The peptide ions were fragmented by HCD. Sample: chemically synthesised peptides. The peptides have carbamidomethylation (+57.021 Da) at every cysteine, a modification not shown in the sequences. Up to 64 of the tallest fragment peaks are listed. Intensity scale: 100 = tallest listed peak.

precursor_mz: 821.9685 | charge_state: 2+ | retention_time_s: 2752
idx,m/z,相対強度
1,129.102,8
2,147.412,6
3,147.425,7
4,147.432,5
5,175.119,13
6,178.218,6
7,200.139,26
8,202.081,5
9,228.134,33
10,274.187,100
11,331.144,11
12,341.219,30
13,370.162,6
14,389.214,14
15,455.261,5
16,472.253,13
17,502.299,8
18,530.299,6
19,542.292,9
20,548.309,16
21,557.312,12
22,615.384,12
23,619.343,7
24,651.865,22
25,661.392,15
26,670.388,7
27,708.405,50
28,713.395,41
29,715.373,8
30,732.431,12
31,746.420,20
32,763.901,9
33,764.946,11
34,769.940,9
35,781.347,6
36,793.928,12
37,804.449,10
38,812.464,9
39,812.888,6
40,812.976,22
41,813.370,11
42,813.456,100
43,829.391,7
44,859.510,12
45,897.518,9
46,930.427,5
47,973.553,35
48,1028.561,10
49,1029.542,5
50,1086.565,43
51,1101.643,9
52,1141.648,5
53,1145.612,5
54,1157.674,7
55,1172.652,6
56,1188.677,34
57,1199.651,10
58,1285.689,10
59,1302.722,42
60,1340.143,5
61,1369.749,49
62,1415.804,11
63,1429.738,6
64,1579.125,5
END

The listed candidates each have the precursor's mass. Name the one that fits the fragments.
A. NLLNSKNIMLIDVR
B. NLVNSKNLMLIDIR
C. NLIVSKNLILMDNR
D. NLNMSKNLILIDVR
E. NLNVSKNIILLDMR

Answer: A (NLLNSKNIMLIDVR).

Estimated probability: 0.99
Assignments:
* 175.119 = y1
* 200.139 = a2
* 202.081 = internal NS
* 228.134 = b2
* 274.187 = y2
* 341.219 = b3
* 389.214 = y3
* 455.261 = b4
* 502.299 = y4
* 542.292 = b5
* 615.384 = y5
* 651.865 = y11(2+)
* 670.388 = b6
* 708.405 = y12(2+)
* 746.420 = y6
* 764.946 = y13(2+)
* 813.456 = prec-NH3(2+)
* 859.510 = y7
* 897.518 = b8
* 973.553 = y8
* 1028.561 = b9
* 1101.643 = y9
* 1141.648 = b10
* 1188.677 = y10
* 1285.689 = y11-NH3
* 1302.722 = y11
* 1369.749 = b12
* 1415.804 = y12